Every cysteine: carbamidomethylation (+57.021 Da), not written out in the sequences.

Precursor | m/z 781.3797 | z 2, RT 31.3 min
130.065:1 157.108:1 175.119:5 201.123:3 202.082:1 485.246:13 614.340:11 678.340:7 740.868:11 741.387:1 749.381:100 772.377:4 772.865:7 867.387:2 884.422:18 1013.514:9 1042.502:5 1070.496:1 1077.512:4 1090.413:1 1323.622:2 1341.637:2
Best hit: RVNDVANDWM[Oxidation]AVR
Chance of being right: 90%
Lower-ranked matches: n/a
Mods: oxidation on M10
Formula: C65H104N22O21S
Calculated monoisotopic mass: 1560.7467 Da
Precursor mass error: -1.2 ppm
Bond coverage: 4 of 12
Protein's organism: Sordaria macrospora
Precursor neutral mass: 1560.745 Da
Order not shown by the fragments: R1-D4, V5-D8, M10-V12
Peak labels:
  749.381 p-CH4SO++
  884.422 b8+
  485.246 b4+
  614.340 y5-CH4SO+
  1013.514 y9-CH4SO+
  678.340 y5+
  772.865 p-NH3++
  175.119 y1+
  1042.502 a9+
  1077.512 y9+
  772.377 p-H2O++
  867.387 b8-NH3+
  1070.496 b9+
  157.108 y1-H2O+

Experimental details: Organism(s): Sordaria macrospora. Sample conditions: strain: R19027 (wild type); genotype: wild type; genome: PRJNA391581; material: mycelium; time: 7 days; medium: BMM liquid medium; method: trypsin digestion, pH 8. Enzyme: trypsin.